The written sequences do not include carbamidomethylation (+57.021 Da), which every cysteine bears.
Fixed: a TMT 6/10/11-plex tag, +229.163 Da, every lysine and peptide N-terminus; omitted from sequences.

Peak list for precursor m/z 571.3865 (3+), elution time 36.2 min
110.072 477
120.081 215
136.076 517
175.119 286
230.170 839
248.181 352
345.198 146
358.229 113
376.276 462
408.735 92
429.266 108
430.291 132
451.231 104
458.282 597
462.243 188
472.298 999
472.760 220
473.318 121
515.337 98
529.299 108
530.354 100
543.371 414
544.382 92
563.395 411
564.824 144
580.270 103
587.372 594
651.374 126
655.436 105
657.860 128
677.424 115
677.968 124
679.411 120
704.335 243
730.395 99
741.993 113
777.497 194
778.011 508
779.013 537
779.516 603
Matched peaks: 230.170 [whole tag]; 358.229 [b(1)+]; 376.276 [y(1)+]; 429.266 [b(2)+]; 563.395 [b(6)++]; 587.372 [y(4)+]; 655.436 [b(4)+]; 677.968 [y(9)++]
Likeliest peptide: QALLLKPGGK (99%)
Modifications: only the fixed ones; Chemical formula: C71[13C]12H145N16[15N]3O18; Theoretical neutral mass: 1711.1329 Da; Mass error: +2.8 ppm; Bonds covered: 5 of 9; From protein: CCAAT/enhancer-binding protein zeta (Cebpz, D3ZNU1); Taxon: Rattus norvegicus; Observed mass: 1711.138 Da

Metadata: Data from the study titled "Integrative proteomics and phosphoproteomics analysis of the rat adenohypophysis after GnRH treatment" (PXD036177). The sample originates from Rattus norvegicus. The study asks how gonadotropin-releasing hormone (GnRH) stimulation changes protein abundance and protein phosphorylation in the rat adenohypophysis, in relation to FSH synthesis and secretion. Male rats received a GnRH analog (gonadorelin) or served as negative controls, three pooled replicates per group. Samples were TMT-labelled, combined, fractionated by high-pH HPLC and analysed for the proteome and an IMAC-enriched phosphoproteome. Sample conditions: material: adenohypophysis; multiplexed conditions: negative control and GnRH (gonadorelin) treated. Protein digestion was performed with trypsin. Instrument: Q Exactive HF; fragmentation: HCD.